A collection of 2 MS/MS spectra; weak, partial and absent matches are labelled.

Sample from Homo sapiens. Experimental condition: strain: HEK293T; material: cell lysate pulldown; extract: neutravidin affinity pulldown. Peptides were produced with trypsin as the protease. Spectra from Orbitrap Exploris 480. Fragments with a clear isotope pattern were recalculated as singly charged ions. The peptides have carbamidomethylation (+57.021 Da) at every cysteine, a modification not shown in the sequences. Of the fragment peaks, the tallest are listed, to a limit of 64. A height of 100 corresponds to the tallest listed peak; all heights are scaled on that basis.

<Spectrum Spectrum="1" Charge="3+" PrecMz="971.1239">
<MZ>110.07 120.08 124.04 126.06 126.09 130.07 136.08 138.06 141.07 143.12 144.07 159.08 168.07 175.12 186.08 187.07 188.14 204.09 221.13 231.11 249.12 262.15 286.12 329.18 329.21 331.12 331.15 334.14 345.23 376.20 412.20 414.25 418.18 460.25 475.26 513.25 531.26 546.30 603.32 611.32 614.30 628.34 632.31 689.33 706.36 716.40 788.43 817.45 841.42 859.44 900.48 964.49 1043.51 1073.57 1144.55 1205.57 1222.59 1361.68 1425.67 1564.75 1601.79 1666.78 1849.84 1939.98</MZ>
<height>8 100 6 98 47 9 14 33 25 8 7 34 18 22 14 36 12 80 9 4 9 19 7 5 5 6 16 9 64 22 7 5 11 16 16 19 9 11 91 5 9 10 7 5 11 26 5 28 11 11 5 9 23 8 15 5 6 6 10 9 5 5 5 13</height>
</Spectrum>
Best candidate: unassigned

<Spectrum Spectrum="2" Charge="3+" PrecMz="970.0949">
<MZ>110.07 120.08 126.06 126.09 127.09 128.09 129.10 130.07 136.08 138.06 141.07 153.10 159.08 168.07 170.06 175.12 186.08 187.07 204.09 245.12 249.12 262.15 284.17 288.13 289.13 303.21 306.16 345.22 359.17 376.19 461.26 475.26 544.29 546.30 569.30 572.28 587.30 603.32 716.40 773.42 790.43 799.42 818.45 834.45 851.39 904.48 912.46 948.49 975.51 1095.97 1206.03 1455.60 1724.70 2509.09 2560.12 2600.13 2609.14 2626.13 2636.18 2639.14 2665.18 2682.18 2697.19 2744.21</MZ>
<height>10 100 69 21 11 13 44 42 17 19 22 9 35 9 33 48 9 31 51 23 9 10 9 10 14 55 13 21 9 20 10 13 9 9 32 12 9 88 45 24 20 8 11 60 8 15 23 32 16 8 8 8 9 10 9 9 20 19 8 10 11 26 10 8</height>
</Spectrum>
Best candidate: unknown